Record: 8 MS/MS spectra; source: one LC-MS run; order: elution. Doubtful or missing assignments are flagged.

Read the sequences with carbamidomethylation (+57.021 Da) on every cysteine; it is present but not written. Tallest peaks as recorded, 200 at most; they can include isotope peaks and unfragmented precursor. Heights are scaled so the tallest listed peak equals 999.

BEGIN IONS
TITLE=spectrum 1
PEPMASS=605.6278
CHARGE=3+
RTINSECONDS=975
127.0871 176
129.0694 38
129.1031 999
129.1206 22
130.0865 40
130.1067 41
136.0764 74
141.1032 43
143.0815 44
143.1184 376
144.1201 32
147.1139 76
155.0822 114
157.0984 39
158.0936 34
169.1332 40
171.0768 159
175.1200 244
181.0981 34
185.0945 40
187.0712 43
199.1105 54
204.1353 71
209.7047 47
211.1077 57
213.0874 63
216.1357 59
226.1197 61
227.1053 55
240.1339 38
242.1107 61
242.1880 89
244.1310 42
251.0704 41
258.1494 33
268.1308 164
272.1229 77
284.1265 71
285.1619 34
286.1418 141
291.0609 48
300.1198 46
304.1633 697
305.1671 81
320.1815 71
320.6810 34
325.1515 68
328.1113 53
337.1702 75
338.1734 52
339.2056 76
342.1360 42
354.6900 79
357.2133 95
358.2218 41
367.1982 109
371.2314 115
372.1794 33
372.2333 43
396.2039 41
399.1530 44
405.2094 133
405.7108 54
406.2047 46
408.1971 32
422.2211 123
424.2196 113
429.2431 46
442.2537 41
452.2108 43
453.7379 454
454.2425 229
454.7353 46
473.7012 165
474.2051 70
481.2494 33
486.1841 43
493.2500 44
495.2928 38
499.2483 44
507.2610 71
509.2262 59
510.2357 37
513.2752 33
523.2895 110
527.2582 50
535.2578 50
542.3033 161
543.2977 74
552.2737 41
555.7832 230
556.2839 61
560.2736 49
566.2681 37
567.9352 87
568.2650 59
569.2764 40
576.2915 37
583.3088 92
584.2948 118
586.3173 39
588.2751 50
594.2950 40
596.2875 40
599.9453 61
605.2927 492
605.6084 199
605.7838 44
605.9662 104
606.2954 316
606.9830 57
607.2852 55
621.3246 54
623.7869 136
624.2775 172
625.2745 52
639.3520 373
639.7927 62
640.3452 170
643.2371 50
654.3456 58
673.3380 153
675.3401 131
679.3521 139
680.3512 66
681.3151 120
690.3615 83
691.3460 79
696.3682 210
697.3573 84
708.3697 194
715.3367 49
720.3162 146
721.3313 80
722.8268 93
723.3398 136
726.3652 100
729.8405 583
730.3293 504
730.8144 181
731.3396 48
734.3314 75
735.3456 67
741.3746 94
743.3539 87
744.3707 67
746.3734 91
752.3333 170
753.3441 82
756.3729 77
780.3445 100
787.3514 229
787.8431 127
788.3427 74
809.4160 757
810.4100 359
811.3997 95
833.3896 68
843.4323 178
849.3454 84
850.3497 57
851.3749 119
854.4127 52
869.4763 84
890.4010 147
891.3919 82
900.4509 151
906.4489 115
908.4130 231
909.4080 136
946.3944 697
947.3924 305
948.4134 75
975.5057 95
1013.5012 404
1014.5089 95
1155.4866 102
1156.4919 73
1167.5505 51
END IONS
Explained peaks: -
Putative peptide: no reliable match

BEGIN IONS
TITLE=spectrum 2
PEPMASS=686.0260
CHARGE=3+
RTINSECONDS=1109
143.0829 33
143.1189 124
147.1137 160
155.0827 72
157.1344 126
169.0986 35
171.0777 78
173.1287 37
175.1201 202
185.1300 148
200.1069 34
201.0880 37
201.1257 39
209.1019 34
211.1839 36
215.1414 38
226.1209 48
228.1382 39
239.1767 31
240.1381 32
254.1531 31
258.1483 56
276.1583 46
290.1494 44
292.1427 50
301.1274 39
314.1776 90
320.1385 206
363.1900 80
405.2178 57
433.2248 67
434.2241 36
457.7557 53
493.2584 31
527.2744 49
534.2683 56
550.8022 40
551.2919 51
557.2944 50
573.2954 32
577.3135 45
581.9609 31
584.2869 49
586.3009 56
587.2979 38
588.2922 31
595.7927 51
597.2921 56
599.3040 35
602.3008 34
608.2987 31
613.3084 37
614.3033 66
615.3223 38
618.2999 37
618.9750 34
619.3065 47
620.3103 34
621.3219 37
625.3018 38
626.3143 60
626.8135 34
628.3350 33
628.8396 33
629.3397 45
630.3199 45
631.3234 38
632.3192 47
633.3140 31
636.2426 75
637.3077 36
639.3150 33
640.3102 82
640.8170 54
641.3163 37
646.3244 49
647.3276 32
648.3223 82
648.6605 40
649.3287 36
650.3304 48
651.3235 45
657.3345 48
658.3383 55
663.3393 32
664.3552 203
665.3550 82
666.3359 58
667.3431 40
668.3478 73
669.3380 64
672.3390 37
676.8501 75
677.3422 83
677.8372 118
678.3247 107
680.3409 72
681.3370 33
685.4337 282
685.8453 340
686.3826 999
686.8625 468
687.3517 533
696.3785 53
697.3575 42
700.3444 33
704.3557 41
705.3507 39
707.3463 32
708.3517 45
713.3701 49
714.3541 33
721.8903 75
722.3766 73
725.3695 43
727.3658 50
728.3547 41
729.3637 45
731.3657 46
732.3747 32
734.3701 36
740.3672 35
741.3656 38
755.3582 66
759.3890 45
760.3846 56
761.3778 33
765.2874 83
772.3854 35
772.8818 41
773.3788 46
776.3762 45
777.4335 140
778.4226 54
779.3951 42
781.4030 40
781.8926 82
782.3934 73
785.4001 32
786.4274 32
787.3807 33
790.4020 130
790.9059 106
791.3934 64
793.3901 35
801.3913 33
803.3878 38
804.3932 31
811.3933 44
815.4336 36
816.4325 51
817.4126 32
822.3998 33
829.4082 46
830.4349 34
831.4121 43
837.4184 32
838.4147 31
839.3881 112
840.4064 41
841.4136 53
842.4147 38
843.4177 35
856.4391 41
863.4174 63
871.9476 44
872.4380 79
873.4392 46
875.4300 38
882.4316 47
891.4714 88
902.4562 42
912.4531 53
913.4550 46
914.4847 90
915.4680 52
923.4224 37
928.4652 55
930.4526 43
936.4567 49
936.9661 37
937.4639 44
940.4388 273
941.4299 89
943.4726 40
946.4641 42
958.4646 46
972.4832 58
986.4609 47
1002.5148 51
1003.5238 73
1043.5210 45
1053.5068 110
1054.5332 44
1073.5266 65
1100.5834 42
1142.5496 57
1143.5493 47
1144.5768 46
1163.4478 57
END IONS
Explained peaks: y1 +K at 147.1137 | y2 +E at 276.1583 | y3 +S at 363.1900 | y5 +TL at 577.3135 | y6 +S at 664.3552 | y7 +L at 777.4335 | y8 +H at 914.4847 | y8^2+ at 457.7557 | y9 +E at 1043.5210 | y10 +T at 1144.5768 | y13^2+ +AK(+27.99)A at 721.8903 | y14^2+ +H at 790.4020 | y15^2+ +Y at 871.9476 | y16^2+ +E at 936.4567 | y17^3+ +A at 648.3223 | b2 +LA at 185.1300 | b3 +E at 314.1776 | b5 +YH at 614.3033 | b7 +AK(+27.99) at 841.4136 | b8 +A at 912.4531 | b10 +TE at 1142.5496 | b11^2+ +H at 640.3102 | b13^2+ +LS at 740.3672 | y2-18 at 258.1483 | y11-18^2+ at 599.3040 | y12-18^2+ at 677.3422 | y12-17^2+ at 677.8372 | y13-17^2+ at 713.3701 | y14-18^2+ at 781.4030 | y15-17^2+ at 863.4174 | b13-18^2+ at 731.3657 | b14-18^2+ at 781.8926 | b16-17^2+ at 882.4316 | b17-18^2+ at 946.4641 | a2 at 157.1344 | a5 at 586.3009 | precursor-17^3+ at 680.3409 | b11^2+ isotope at 640.8170 | b11^2+ 2nd isotope at 641.3163 | y17^3+ isotope at 648.6605 | y6 isotope at 665.3550 | b14-18^2+ isotope at 782.3934 | y14^2+ isotope at 790.9059 | b7 isotope at 842.4147 | b7 2nd isotope at 843.4177 | b8 isotope at 913.4550 | y16^2+ isotope at 936.9661 | y16^2+ 2nd isotope at 937.4639 | b10 isotope at 1143.5493
Putative peptide: LAEYHAK(+27.99)ATEHLSTLSEK
Estimated confidence: 0.85
Molecular formula: C90H142N24O31 | Precursor mass error: +14.0 ppm | Order not shown by the fragments: A6-K7, T14-L15

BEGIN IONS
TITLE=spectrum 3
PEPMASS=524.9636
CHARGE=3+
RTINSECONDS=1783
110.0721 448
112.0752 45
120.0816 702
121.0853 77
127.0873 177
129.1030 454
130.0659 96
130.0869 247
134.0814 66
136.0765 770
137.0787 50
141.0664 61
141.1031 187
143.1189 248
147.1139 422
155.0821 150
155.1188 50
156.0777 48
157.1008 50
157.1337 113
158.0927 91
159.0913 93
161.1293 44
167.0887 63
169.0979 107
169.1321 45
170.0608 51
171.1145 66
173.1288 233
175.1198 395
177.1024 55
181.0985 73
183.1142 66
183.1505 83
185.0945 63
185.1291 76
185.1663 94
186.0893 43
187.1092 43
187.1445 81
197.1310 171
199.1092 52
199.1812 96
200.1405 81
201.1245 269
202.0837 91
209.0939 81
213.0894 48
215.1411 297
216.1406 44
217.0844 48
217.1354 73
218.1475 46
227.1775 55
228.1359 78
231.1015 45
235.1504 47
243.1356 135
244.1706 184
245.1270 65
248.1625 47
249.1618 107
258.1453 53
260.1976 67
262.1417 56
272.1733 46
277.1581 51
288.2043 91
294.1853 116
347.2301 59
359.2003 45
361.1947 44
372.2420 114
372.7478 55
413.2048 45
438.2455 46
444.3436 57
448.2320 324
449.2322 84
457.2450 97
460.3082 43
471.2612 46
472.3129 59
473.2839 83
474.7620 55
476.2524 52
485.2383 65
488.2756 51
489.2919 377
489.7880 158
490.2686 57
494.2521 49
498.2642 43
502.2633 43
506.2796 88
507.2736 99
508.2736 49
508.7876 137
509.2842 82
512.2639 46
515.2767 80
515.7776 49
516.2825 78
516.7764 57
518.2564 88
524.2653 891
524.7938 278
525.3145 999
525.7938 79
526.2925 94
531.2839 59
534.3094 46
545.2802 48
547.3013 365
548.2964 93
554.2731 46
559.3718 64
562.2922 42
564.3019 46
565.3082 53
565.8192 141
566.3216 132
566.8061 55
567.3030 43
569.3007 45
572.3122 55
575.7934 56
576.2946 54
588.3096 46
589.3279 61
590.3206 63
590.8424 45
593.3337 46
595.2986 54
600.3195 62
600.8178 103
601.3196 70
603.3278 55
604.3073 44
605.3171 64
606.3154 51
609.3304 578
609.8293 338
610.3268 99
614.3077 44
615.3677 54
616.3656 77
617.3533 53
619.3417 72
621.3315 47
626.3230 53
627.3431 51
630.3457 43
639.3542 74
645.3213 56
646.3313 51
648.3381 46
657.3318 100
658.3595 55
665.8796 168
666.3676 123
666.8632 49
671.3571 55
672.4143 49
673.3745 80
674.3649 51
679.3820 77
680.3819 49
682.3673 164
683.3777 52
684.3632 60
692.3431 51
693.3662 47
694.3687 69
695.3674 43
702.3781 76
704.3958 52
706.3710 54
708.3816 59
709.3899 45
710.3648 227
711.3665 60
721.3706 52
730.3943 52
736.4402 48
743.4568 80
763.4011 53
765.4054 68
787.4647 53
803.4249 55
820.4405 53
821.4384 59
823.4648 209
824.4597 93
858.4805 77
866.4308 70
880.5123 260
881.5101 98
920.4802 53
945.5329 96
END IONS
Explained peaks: y1 +R at 175.1198 | y2 +L at 288.2043 | y6^2+ at 372.2420 | y8 +SD at 945.5329 | y9^2+ +A at 508.7876 | y10^2+ +N at 565.8192 | y11^2+ +S at 609.3304 | y12^2+ +I at 665.8796 | b2 +EL at 243.1356 | y1-17 at 158.0927 | y11-18^2+ at 600.3195 | y11-17^2+ at 600.8178 | a2 at 215.1411 | y10^2+ isotope at 566.3216 | y11-17^2+ isotope at 601.3196 | y11^2+ isotope at 609.8293 | y11^2+ 2nd isotope at 610.3268
Putative peptide: ELISNASDALEK(+14.02)LR
Estimated confidence: 0.60
Could also be: ELISNASDALE(+14.02)KLR (confidence 0.25)
The site of the modification is ambiguous.

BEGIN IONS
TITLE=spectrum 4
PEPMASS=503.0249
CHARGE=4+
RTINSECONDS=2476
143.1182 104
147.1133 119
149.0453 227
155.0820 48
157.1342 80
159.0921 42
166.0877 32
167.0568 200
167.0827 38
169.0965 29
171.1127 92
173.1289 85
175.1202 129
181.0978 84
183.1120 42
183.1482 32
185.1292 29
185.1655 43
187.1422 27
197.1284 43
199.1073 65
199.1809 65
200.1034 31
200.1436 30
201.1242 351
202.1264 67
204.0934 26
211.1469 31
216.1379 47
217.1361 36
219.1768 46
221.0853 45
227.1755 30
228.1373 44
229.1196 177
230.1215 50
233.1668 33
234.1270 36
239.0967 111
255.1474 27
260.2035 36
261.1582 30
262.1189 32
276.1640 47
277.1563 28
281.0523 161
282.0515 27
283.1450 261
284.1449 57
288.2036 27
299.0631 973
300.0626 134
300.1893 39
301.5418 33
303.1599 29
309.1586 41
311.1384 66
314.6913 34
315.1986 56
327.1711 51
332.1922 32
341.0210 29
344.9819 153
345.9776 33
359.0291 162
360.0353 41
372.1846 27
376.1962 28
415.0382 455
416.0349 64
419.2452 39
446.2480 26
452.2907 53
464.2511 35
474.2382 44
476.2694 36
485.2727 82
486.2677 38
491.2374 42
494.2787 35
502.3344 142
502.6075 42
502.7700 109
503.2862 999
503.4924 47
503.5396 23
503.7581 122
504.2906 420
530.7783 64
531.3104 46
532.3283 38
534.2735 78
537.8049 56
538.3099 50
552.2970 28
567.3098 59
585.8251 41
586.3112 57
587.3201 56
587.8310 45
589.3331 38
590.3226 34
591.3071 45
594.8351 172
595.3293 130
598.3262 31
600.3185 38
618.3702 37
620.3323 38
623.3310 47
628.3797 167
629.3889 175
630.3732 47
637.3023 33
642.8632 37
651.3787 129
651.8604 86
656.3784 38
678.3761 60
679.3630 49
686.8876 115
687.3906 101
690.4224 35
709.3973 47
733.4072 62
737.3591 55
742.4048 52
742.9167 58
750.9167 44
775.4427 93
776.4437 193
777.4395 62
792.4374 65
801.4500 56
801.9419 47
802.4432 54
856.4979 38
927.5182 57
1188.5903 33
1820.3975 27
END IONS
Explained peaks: y1 +K at 147.1133 | y3 +K(+14.02)Y at 452.2907 | y4 +D at 567.3098 | y6 +FK(+14.02) at 856.4979 | y7 +A at 927.5182 | y8^2+ +F at 537.8049 | y9^2+ +N at 594.8351 | y10^2+ +L at 651.3787 | y11^2+ +A at 686.8876 | y12^2+ +Q at 750.9167 | y13^2+ +T at 801.4500 | b2 +YF at 311.1384 | b5 +PTQ at 637.3023 | y9-18^2+ at 585.8251 | y9-17^2+ at 586.3112 | y10-17^2+ at 642.8632 | y11-17^2+ at 678.3761 | y12-17^2+ at 742.4048 | y13-18^2+ at 792.4374 | b4-18 at 491.2374 | a2 at 283.1450 | y8^2+ isotope at 538.3099 | y11^2+ isotope at 687.3906
Putative peptide: YFPTQALNFAFK(+14.02)DK(+14.02)YK
Estimated confidence: 0.80

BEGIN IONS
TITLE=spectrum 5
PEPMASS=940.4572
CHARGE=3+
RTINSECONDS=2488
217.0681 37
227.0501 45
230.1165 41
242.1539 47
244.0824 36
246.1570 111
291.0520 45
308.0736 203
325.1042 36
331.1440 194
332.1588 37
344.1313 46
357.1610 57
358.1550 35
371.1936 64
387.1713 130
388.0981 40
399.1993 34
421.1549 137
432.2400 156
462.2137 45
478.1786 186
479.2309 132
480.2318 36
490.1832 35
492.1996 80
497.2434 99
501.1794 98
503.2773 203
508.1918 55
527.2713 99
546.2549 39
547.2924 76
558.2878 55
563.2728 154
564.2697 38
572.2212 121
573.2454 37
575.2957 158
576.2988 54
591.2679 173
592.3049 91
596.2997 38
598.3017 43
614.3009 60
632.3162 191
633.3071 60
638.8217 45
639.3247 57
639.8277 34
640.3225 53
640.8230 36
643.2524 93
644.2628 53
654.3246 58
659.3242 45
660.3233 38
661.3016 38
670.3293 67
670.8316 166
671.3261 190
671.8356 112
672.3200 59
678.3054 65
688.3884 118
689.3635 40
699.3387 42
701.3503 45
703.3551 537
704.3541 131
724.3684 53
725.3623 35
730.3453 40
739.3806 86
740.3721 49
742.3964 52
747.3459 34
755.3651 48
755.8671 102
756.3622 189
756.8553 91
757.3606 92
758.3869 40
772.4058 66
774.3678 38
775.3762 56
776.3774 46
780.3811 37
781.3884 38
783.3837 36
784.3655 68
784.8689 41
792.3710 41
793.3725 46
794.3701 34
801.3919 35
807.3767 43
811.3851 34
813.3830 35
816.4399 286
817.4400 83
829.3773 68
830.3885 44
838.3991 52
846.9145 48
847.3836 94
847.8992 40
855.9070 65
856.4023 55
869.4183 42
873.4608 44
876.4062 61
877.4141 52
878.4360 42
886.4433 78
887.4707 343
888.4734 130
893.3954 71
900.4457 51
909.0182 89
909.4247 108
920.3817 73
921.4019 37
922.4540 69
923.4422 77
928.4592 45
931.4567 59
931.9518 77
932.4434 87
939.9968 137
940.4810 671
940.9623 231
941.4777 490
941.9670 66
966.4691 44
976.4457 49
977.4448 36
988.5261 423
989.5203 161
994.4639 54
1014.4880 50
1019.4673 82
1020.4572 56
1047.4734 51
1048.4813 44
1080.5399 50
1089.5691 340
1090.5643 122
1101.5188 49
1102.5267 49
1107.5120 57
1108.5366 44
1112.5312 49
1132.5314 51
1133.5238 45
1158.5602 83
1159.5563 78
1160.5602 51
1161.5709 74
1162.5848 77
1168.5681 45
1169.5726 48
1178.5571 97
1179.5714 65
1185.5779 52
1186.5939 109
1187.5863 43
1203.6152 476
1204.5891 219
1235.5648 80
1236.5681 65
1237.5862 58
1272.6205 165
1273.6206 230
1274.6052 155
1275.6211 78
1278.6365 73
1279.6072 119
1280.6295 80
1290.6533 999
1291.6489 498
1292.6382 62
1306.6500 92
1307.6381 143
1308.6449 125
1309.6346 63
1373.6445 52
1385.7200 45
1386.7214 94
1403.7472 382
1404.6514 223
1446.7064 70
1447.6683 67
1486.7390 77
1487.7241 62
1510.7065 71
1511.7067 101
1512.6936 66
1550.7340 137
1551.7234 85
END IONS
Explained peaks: y4 at 479.2309 | y5 +I at 592.3049 | y6 +F at 739.3806 | y7 +F at 886.4433 | y8 +Q at 1014.4880 | y9 +S at 1101.5188 | y10 +G at 1158.5602 | y11 +N at 1272.6205 | y12 +T at 1373.6445 | y13 +N at 1487.7241 | b9 at 922.4540 | b10^2+ +A at 497.2434 | b11 +N at 1107.5120 | b12 +A at 1178.5571 | b13 +G at 1235.5648 | b15 +PN at 1446.7064 | b16^2+ +T at 774.3678 | y5-17 at 575.2957 | y7-17 at 869.4183 | y14-17^2+ at 784.3655 | y16-18^2+ at 847.8992 | y22-18^2+ at 1162.5848 | y4 isotope at 480.2318 | y5-17 isotope at 576.2988 | y14-17^2+ isotope at 784.8689 | y9 isotope at 1102.5267 | y10 isotope at 1159.5563 | y10 2nd isotope at 1160.5602 | b13 isotope at 1236.5681 | y11 isotope at 1273.6206
Putative peptide: (+27.99)-HTGPGILSMANAGPNTNGSQFFICTAK
Estimated confidence: 0.30

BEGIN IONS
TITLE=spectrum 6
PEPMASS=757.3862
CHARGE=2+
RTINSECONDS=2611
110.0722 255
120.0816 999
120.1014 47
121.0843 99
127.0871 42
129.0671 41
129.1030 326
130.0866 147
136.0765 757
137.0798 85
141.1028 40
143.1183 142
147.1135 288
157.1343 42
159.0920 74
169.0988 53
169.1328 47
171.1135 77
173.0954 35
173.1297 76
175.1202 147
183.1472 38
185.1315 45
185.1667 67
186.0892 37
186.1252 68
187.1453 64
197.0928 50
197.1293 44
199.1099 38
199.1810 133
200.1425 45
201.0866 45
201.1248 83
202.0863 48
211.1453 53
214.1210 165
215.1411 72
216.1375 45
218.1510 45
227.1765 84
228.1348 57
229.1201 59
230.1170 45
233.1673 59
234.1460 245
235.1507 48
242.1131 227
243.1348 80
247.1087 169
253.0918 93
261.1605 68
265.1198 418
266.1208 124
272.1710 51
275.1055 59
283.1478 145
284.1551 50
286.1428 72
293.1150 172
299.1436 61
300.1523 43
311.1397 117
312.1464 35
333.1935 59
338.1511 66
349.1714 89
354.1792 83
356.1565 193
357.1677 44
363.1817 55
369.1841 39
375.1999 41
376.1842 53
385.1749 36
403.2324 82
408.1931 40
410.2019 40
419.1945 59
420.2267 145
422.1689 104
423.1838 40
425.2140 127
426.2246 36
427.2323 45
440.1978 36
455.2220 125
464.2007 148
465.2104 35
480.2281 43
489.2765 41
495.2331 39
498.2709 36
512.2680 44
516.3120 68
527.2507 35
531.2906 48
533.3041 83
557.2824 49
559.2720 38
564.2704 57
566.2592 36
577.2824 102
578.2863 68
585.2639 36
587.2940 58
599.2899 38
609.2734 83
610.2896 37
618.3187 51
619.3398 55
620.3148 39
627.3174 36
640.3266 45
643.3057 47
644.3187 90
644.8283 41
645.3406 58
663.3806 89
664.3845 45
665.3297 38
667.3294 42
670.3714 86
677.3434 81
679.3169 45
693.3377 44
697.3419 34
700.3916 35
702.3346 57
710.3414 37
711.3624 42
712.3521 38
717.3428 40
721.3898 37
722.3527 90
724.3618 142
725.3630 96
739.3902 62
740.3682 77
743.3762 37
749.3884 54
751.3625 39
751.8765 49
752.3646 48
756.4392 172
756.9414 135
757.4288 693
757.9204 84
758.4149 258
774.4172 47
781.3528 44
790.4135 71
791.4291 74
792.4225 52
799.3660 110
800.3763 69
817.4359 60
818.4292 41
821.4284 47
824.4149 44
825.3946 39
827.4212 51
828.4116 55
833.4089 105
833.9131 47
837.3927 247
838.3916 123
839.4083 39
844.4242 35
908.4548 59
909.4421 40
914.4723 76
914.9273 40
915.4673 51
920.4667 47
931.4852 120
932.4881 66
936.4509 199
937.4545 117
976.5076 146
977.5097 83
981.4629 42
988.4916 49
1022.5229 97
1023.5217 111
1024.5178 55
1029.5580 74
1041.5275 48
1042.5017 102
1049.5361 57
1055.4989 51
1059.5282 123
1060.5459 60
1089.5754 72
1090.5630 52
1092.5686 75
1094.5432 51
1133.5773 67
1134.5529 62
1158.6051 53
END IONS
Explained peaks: y1 +K at 147.1135 | y2 +W at 333.1935 | y3 +S at 420.2267 | y4 +I at 533.3041 | y5 +H at 670.3714 | y6 +F at 817.4359 | y7 +N at 931.4852 | y8 +Q at 1059.5282 | y9 +V at 1158.6051 | b2 +(+27.99)-NV at 242.1131 | b3 +N at 356.1565 | b4 +V at 455.2220 | b8 at 981.4629 | b9 +I at 1094.5432 | y1-18 at 129.1030 | y1-17 at 130.0866 | y8-18 at 1041.5275 | y8-17 at 1042.5017 | y11-18^2+ at 677.3434 | b3-18 at 338.1511 | b5-17 at 566.2592 | b6-18 at 679.3169 | a2 at 214.1210 | a4 at 427.2323 | immonium H at 110.0722 | immonium F at 120.0816 | immonium W at 159.0920 | immonium F isotope at 121.0843 | y7 isotope at 932.4881
Putative peptide: (+27.99)-NVNVQNFHISWK
Estimated confidence: 0.90
Molecular formula: C69H100N20O19 | Precursor mass error: +6.9 ppm | Order not shown by the fragments: N1-V2

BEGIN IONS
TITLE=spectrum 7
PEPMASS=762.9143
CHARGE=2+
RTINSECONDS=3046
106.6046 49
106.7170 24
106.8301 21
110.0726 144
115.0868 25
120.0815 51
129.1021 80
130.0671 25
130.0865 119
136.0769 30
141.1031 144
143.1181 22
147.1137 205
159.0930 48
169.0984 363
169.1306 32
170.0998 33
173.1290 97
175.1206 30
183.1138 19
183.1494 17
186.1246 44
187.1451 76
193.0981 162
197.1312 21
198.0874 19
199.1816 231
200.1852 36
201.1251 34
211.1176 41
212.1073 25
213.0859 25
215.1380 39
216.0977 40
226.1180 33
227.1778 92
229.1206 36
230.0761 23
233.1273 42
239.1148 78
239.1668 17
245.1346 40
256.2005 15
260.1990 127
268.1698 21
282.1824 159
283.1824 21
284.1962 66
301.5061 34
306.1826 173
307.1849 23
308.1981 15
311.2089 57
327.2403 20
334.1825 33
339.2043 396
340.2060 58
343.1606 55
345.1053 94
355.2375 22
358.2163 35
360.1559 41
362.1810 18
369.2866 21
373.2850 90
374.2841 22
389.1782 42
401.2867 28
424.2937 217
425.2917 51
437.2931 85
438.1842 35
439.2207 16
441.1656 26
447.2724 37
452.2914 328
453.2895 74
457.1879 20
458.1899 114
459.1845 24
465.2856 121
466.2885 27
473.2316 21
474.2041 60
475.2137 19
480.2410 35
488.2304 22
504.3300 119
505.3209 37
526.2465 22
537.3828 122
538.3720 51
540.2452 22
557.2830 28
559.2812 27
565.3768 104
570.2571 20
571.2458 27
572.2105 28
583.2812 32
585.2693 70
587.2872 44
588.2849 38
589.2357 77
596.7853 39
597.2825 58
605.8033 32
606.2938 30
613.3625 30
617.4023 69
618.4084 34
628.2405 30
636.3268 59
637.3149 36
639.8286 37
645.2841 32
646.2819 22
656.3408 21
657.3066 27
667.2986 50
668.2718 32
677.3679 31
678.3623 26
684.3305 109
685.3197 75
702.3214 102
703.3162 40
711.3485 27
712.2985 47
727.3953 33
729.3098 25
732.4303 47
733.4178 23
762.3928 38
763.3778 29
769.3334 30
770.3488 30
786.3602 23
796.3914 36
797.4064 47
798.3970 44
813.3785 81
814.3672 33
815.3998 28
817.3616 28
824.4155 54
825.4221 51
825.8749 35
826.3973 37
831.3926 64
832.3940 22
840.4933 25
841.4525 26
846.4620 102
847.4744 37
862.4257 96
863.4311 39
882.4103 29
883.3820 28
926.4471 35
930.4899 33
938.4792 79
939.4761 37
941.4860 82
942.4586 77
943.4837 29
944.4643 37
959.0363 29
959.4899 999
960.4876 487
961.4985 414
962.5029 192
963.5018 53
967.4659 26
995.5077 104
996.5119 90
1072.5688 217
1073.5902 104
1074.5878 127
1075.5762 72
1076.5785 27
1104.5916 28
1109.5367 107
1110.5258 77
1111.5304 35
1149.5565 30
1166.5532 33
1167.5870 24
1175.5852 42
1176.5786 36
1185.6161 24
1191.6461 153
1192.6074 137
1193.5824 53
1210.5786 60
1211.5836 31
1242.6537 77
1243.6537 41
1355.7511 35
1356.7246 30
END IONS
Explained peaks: -
Putative peptide: unknown

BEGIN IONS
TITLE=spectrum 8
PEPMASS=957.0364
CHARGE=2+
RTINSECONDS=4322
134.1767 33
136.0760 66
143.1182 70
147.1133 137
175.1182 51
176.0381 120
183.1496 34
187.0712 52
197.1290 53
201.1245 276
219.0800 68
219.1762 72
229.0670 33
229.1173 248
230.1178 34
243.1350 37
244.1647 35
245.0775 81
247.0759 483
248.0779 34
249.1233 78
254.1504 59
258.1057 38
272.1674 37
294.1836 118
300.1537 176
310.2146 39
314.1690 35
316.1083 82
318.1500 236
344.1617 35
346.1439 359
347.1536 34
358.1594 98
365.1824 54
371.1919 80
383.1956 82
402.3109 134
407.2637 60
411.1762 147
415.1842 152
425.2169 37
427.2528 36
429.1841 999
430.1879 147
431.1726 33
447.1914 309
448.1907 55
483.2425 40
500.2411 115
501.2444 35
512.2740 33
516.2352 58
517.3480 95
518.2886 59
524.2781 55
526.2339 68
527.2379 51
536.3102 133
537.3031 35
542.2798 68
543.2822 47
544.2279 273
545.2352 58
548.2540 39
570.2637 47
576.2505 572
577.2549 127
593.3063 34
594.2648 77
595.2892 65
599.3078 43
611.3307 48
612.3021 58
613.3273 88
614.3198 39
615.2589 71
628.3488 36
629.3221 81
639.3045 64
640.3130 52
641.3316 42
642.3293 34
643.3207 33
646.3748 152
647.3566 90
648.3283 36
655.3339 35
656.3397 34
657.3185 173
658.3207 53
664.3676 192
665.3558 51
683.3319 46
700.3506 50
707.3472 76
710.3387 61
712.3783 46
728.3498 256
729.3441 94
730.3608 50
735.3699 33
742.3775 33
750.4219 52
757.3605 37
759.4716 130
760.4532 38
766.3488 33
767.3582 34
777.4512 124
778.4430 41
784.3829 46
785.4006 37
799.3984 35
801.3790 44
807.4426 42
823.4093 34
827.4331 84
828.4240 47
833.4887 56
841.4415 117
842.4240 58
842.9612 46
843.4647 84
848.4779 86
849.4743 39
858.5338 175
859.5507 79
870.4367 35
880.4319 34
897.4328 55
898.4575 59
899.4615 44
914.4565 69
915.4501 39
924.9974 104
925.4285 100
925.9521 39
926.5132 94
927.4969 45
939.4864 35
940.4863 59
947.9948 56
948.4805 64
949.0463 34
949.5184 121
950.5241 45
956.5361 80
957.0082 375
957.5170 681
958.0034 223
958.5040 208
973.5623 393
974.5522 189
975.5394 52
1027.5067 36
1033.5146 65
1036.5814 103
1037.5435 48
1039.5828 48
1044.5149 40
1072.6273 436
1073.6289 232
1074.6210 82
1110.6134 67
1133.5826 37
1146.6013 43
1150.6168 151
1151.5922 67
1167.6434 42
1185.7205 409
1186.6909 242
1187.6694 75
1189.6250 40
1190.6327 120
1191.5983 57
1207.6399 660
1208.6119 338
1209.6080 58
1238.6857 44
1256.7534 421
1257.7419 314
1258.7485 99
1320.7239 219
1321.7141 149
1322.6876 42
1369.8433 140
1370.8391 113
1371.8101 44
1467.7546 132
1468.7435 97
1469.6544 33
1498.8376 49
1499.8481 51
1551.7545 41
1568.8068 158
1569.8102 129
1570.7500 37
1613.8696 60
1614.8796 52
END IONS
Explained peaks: y1 +K at 147.1133 | y3 +K(+14.02)L at 402.3109 | y5 +ED at 646.3748 | y6 +I at 759.4716 | y7 +V at 858.5338 | y8 +D at 973.5623 | y9 +V at 1072.6273 | y10 +L at 1185.7205 | y11 +A at 1256.7534 | y12 +L at 1369.8433 | y14 +DE at 1613.8696 | y14^2+ at 807.4426 | y15^2+ +A at 842.9612 | b2 +DL at 229.1173 | b3 +A at 300.1537 | b4 +D at 415.1842 | b5 +E at 544.2279 | b6 +L at 657.3185 | b7 +A at 728.3498 | b8 +L at 841.4415 | b9 +V at 940.4863 | b15^2+ at 827.4331 | b6-18 at 639.3045 | b7-18 at 710.3387 | b8-18 at 823.4093 | a2 at 201.1245 | a5 at 516.2352 | a7 at 700.3506 | b2 isotope at 230.1178 | b5 isotope at 545.2352 | b6-18 isotope at 640.3130 | b6 isotope at 658.3207 | y15^2+ isotope at 843.4647 | y9 isotope at 1073.6289 | y12 isotope at 1370.8391 | y14 isotope at 1614.8796
Putative peptide: DLADELALVDVIEDK(+14.02)LK
Estimated confidence: 0.85
Molecular formula: C85H145N19O30 | Precursor mass error: +9.3 ppm | Order not shown by the fragments: D1-L2, E13-D14

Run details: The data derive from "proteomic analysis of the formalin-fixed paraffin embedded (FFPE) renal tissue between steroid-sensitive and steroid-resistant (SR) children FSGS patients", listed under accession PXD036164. Species: Homo sapiens. Sample details: material: kidney biopsy, formalin-fixed paraffin-embedded; clinical group: focal segmental glomerulosclerosis (children). For digestion, trypsin was used. Spectra were recorded on Q Exactive HF using HCD fragmentation.